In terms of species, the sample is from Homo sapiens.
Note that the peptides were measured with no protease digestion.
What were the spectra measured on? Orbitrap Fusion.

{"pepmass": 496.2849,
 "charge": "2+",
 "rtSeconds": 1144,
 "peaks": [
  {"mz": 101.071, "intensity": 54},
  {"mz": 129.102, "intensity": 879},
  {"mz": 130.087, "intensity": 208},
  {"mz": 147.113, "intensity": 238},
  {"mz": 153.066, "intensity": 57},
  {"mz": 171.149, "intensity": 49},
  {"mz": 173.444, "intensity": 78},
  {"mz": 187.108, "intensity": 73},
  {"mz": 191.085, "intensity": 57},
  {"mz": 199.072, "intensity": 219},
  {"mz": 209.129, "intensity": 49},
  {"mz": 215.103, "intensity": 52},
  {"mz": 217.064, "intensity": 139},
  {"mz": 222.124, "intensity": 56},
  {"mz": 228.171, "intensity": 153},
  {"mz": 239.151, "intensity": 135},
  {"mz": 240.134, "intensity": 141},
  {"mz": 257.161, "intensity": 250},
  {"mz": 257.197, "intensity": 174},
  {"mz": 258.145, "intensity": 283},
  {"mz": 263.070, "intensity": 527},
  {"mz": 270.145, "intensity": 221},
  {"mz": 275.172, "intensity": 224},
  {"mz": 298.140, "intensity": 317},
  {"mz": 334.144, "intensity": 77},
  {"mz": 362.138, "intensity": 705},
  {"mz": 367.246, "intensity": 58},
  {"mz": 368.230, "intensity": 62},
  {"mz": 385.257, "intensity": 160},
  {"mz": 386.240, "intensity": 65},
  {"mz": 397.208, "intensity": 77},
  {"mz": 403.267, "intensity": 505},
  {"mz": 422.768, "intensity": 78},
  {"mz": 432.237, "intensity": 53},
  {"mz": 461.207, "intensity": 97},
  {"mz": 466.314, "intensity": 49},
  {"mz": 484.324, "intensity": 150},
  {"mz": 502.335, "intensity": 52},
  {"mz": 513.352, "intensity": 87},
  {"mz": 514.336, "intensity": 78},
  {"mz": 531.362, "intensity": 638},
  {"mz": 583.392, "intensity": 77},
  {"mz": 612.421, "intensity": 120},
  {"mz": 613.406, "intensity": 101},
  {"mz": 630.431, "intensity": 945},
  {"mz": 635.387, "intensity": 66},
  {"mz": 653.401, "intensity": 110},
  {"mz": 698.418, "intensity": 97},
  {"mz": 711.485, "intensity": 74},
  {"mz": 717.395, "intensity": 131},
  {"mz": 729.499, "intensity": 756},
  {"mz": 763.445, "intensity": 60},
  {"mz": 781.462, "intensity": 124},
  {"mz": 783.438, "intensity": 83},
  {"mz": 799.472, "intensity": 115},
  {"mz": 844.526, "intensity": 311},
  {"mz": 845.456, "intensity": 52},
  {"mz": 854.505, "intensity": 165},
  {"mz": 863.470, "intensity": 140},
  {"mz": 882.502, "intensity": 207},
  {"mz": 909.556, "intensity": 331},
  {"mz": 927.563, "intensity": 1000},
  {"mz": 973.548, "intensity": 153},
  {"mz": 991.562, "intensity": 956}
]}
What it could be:
* M[+15.9949]DVVKKQK - 99%
Mods: oxidation on M1 | Elemental formula: C42H78N12O13S | Precursor mass error: +2.1 ppm | Explained intensity: 71% | Bond coverage: 7 of 7 | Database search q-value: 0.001 | Taxon: Homo sapiens | Order not shown by the fragments: none
Marked peaks: 147.113 y1+, 275.172 y2+, 403.267 y3+, 531.362 y4+, 630.431 y5+, 729.499 y6+, 844.526 y7+, 422.768 y7++, 263.070 b2+, 362.138 b3+, 461.207 b4+, 717.395 b6+, 845.456 b7+, 129.102 y1-H2O+, 130.087 y1-NH3+, 257.161 y2-H2O+, 258.145 y2-NH3+, 385.257 y3-H2O+, 386.240 y3-NH3+, 513.352 y4-H2O+, 514.336 y4-NH3+, 613.406 y5-NH3+, 199.072 b2-CH4SO+, 298.140 b3-CH4SO+, 397.208 b4-CH4SO+, 653.401 b6-CH4SO+, 781.462 b7-CH4SO+, 334.144 a3+, 991.562 parent+, 187.108 internal-DV-CO, 215.103 internal-DV, 228.171 internal-VK, 257.197 internal-KK, 484.324 internal-VKKQ, 101.071 Imm-Q